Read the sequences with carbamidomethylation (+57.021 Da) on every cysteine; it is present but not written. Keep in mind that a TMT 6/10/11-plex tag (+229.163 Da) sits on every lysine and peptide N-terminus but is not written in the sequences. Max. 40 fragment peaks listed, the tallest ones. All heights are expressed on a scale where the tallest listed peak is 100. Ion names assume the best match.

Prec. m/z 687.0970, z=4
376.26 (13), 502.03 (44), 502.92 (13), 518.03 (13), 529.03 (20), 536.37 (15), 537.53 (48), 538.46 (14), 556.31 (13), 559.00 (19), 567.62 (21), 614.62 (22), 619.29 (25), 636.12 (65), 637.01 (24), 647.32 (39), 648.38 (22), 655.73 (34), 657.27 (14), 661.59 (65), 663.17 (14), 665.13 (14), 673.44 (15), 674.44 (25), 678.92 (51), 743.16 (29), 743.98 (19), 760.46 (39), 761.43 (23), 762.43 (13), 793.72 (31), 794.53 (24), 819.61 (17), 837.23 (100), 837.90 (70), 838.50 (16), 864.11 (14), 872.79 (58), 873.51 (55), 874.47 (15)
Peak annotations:
- y1, 376.26
- y2, 536.37
- y3, 673.44
- y8 2+, 636.12
- y10 2+, 743.16
- y11 2+, 793.72
- y12 2+, 837.23
- y13 2+, 872.79
- b4, 647.32
- y4 or b5, 760.46
Leading candidate: AVSCLNQASTTLHVNCSHCK (99%)
Modifications: only the fixed ones; Calculated mass: 2744.3562 Da; Precursor mass error: +1.0 ppm; Matched intensity: 34%; Bonds covered: 9 of 19; Source protein: GATOR2 complex protein WDR24 (WDR24, Q96S15)

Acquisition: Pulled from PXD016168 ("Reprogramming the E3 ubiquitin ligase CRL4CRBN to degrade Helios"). The specimen is from Homo sapiens. The sample: run type: fraction series; strain: Jurkat; material: cells; health: T-cell acute lymphoblastic leukemia cell line; time: 4 hours; tmt channels: vehicle (DMSO) x3, ALV1 1 µM, ALV2 1 µM; fraction: 4. Proteins were cut into peptides with trypsin. Precursors were fragmented using CID; instrument: Orbitrap Fusion Lumos. MS2 resolution: low (0.5 m/z tolerance).